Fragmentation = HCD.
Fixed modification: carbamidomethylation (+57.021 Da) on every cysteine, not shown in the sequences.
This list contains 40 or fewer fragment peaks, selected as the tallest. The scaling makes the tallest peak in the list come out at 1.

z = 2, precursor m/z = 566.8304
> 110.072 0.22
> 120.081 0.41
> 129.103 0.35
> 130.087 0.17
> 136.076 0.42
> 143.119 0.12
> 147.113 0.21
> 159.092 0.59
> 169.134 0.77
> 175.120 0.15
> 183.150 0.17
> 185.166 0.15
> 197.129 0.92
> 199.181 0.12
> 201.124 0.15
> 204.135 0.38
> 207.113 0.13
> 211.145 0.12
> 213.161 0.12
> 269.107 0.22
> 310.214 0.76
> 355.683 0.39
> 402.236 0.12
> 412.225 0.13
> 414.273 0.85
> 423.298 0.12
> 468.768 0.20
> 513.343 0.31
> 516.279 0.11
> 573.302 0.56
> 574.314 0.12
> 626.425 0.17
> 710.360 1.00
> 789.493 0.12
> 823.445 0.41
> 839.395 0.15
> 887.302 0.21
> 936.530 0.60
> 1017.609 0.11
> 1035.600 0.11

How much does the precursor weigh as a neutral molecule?
Take the m/z, subtract 1.00728, multiply what remains by 2, and you get 1131.646 Da.

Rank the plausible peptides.
* PVLIHGNGPTK (almost certain, 99%)

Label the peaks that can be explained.
110.072 (H immonium); 129.103 (y1-H2O); 130.087 (y1-NH3); 147.113 (y1); 169.134 (a2); 185.166 (internal VL-CO); 197.129 (b2); 213.161 (internal VL); 310.214 (b3); 355.683 (y7^2+); 402.236 (y4); 412.225 (y8^2+); 423.298 (b4); 468.768 (y9^2+); 516.279 (y5); 573.302 (y6); 710.360 (y7); 823.445 (y8); 936.530 (y9); 1035.600 (y10)

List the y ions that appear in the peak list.
y1, y4, y5, y6, y7, y8, y9 and y10.

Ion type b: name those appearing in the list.
b2, b3 and b4.

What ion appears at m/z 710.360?
That's y7 at m/z 710.360, in other words the last 7 residues (HGNGPTK), charge 1+.